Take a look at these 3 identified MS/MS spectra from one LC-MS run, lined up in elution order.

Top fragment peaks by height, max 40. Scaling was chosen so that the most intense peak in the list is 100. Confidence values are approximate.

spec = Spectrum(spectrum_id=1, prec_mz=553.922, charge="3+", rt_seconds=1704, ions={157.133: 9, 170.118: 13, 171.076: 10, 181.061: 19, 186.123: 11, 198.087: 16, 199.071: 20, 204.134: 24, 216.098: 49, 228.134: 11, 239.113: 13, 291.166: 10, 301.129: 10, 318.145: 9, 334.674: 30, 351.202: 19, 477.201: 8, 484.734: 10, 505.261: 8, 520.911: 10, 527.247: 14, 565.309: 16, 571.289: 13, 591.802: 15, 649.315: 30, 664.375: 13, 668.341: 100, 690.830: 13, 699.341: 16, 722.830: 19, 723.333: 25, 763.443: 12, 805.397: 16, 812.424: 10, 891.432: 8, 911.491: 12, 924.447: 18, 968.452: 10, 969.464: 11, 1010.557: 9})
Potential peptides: {"TNM(+15.99)DK(+86.04)YHPGYFGK": "90%"}
Peak assignments: 186.123 y2-H2O | 198.087 b2-H2O | 199.071 b2-NH3 | 204.134 y2 | 216.098 b2 | 301.129 int(YH) | 318.145 int(PGY) | 334.674 y6²⁺ | 351.202 y3 | 477.201 int(M(+15.99)DK(+86.04)) | 484.734 y8²⁺ | 571.289 y5 | 591.802 y9²⁺ | 649.315 y10²⁺ | 668.341 y6 | 690.830 y11-CH4SO²⁺ | 722.830 y11²⁺ | 723.333 y11²⁺ isotope | 805.397 y7 | 968.452 y8

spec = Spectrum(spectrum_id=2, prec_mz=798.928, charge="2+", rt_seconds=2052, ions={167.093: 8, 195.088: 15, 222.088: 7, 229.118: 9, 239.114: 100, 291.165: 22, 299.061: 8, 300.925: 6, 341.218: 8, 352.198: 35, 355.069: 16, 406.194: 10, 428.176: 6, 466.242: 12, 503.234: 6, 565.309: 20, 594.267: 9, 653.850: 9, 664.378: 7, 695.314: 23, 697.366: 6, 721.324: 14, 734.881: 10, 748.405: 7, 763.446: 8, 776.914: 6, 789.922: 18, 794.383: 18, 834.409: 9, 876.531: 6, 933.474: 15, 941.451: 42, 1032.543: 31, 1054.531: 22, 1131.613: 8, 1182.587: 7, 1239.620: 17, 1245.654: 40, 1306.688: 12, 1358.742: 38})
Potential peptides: {"THINVVVIGHVDSGK + a sodium ion in place of a proton (+21.982 Da) (site open)": "90%"}
Peak assignments: 167.093 int(GH-CO) | 195.088 int(GH) | 239.114 b2 | 291.165 y3 | 352.198 b3 | 428.176 y4 | 466.242 b4 | 565.309 b5 | 653.850 b12²⁺ | 664.378 b6 | 697.366 b13²⁺ | 721.324 y7 | 748.405 y14²⁺ | 763.446 b7 | 789.922 prec-H2O²⁺ | 834.409 y8 | 876.531 b8 | 933.474 y9 | 1032.543 y10 | 1131.613 y11 | 1245.654 y12 | 1306.688 b12 | 1358.742 y13

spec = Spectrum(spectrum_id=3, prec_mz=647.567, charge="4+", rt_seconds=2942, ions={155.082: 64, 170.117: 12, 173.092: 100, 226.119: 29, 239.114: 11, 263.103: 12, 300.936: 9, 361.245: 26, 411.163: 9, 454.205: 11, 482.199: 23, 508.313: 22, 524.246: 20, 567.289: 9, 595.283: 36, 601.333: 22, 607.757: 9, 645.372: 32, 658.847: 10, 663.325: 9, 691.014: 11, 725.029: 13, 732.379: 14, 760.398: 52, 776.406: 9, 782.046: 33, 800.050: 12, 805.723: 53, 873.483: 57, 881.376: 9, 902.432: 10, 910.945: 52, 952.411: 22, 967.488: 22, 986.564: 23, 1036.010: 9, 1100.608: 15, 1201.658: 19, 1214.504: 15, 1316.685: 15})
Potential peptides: {"ATAGDTHLGGQDFDTNLLDHFK(+86.04)K": "90%"}
Peak assignments: 155.082 b2-H2O | 173.092 b2 | 226.119 b3-H2O | 239.114 int(TH) | 263.103 int(DF) | 361.245 y2 | 411.163 int(GDTH) | 508.313 y3 | 601.333 y9²⁺ | 645.372 y4 | 658.847 y10²⁺ | 691.014 y17³⁺ | 732.379 y11²⁺ | 760.398 y5 | 782.046 y20³⁺ | 805.723 y21³⁺ | 873.483 y6 | 902.432 y15-NH3²⁺ | 910.945 y15²⁺ | 967.488 y16²⁺ | 986.564 y7 | 1036.010 y17²⁺ | 1100.608 y8 | 1201.658 y9 | 1316.685 y10

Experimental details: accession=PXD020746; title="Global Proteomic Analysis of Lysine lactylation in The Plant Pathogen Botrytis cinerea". Proteome-wide survey of lysine lactylation in the necrotrophic plant pathogen Botrytis cinerea. Mycelial proteins from a pooled set of cultures were digested, lactylated peptides were enriched with a pan anti-lactyllysine antibody and identified by LC-MS/MS; there is no comparison between conditions. Experimental condition: organism: Botrytis cinerea; strain: B05.10; material: mycelium; genotype: wild type; medium: YEPD; extract: anti-lactyllysine enriched tryptic peptides. The peptides result from digestion with trypsin. Fragmentation was carried out by HCD, with Q Exactive HF as the instrument.